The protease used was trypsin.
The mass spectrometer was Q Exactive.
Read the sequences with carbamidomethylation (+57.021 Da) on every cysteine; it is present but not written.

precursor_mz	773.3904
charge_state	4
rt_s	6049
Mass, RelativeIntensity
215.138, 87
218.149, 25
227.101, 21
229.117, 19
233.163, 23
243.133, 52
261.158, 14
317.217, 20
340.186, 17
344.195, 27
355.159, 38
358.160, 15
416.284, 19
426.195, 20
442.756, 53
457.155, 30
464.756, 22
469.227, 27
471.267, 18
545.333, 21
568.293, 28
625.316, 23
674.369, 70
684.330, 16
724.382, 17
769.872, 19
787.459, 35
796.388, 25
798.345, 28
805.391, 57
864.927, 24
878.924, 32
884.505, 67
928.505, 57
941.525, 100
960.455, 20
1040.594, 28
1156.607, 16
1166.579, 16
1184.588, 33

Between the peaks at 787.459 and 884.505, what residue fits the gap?
The step is 97.046; proline (P) has residue mass 97.053 and matches it.

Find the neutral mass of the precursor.
3089.532 Da, i.e. (m/z − 1.00728) × 4.

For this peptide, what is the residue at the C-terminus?
That is lysine (K).

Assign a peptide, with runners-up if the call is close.
EILDGKYDHLPEQAFYMVGPIEEVVAK, 99%

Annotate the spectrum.
m/z 215.138: a2
m/z 218.149: y2
m/z 227.101: internal PE
m/z 229.117: internal LD
m/z 243.133: b2
m/z 317.217: y3
m/z 340.186: internal LPE
m/z 355.159: internal PEQ
m/z 358.160: internal EEV
m/z 416.284: y4
m/z 426.195: internal PEQA
m/z 442.756: y8(2+)
m/z 469.227: internal PIEE
m/z 471.267: y9(2+)
m/z 568.293: internal PIEEV
m/z 674.369: y6
m/z 769.872: b13(2+)
m/z 787.459: y7
m/z 796.388: b14-18(2+)
m/z 805.391: b14(2+)
m/z 878.924: b15(2+)
m/z 884.505: y8
m/z 941.525: y9
m/z 960.455: b16(2+)
m/z 1040.594: y10
m/z 1166.579: b10-18
m/z 1184.588: b10

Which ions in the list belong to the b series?
b2, b10, b13, b14, b15 and b16.

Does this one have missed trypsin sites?
1, on the C-terminal side of K6.